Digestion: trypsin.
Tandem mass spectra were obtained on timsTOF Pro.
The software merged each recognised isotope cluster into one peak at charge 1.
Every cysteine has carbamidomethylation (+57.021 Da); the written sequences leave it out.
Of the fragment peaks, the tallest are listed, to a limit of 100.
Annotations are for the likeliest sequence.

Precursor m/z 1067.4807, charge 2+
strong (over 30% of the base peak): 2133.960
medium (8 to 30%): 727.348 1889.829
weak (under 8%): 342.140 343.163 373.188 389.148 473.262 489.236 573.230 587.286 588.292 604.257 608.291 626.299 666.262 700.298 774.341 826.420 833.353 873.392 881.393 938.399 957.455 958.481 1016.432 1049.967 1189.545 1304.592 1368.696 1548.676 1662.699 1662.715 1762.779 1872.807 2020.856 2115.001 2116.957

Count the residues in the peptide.
18 amino acid residues.

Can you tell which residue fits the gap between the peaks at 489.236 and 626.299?
The separation is 137.063, consistent with histidine (H) at residue mass 137.059.

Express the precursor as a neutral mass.
2132.947 Da, which is the difference m/z − 1.00728 multiplied by 2.

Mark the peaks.
489.236,y4
626.299,y5
727.348,y6
826.420,y7
957.455,y8
1189.545,y10
1304.592,y11
774.341,y13++
1662.699,y14
881.393,y15++
1889.829,y16
2020.856,y17
373.188,b3
587.286,b5
608.291,y5-H2O
1872.807,y16-NH3
2133.960,parent
343.163,int(QVN(deam))

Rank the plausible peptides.
IMQVN(deam)GWDMTMVTHDQAR 99%

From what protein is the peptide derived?
Tax1-binding protein 3 (TAX1BP3, O14907), residues 77 to 94.

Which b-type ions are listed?
b3 and b5.